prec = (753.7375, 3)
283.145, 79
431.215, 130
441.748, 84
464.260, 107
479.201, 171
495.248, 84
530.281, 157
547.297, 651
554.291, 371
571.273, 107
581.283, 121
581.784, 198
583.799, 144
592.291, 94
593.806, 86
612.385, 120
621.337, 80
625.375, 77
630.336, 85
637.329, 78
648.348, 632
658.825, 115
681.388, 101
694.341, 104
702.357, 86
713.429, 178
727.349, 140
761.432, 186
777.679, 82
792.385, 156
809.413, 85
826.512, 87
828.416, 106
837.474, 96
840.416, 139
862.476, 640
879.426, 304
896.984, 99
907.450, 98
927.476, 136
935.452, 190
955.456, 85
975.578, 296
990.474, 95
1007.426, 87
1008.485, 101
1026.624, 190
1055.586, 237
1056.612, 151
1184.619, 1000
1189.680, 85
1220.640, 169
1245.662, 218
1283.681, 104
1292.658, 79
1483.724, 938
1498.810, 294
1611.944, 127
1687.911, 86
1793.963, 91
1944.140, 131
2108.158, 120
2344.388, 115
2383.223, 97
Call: TEC[Carbamidomethyl]IKPVVQEVLTITPFQR at M+1
ID confidence: 80%
Other contenders: TEC[Carbamidomethyl]IKPVVQ[Deamidated]EVLTITPFQR - 10%
The extra dalton could be deamidation or an isotope peak.
From protein: Complement component C6 (C6, P13671)
Precursor neutral mass: 2258.191 Da (M+1 peak)
Peak identities for the first candidate: b8²⁺ (464.260); y4-NH3 (530.281); y4 (547.297); b10-H2O²⁺ (583.799); y5-H2O (630.336); y5 (648.348); y6 (761.432); b7 (828.416); y7 (862.476); y8 (975.578); y9-H2O (1056.612); b10 (1184.619); b11 (1283.681)

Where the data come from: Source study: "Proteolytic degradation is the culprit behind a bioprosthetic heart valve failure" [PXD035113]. Sample: Homo sapiens. Proteolysis was carried out with trypsin. Instrument: maXis.